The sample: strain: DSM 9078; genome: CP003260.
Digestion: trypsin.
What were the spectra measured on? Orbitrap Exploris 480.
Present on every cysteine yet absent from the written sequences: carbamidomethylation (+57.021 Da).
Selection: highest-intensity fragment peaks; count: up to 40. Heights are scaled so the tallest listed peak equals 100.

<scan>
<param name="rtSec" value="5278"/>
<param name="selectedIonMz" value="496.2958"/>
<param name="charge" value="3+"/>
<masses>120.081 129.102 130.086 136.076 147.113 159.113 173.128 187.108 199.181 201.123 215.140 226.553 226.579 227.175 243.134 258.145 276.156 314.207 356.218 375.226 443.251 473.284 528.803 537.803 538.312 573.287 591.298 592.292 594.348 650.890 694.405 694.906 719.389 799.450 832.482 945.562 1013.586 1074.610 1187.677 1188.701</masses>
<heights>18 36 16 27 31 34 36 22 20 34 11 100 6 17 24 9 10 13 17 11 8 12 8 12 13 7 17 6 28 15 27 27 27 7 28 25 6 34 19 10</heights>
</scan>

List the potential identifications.
- VSLLELLKTDVEK [0.99]

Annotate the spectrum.
129.102 = y1-H2O, 130.086 = y1-NH3, 147.113 = y1, 159.113 = a2, 173.128 = int(SL-CO), 187.108 = b2, 199.181 = int(LL-CO), 201.123 = int(SL), 215.140 = int(LE-CO), 227.175 = int(LL), 243.134 = int(LE), 258.145 = y2-H2O, 276.156 = y2, 314.207 = int(SLL), 356.218 = int(LLE), 375.226 = y3, 443.251 = int(SLLE), 473.284 = y8++, 528.803 = y9-H2O++, 537.803 = y9++, 573.287 = y5-H2O, 591.298 = y5, 594.348 = y10++, 650.890 = y11++, 694.405 = y12++, 694.906 = y12++ isotope, 719.389 = y6, 832.482 = y7, 945.562 = y8, 1074.610 = y9, 1187.677 = y10

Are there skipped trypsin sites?
The chain stayed uncut after K8, which makes 1.

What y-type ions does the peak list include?
y1, y2, y3, y5, y6, y7, y8, y9, y10, y11 and y12.

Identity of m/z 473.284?
Peak m/z 473.284 -> y8++: the last 8 residues (LLKTDVEK), charge 2+.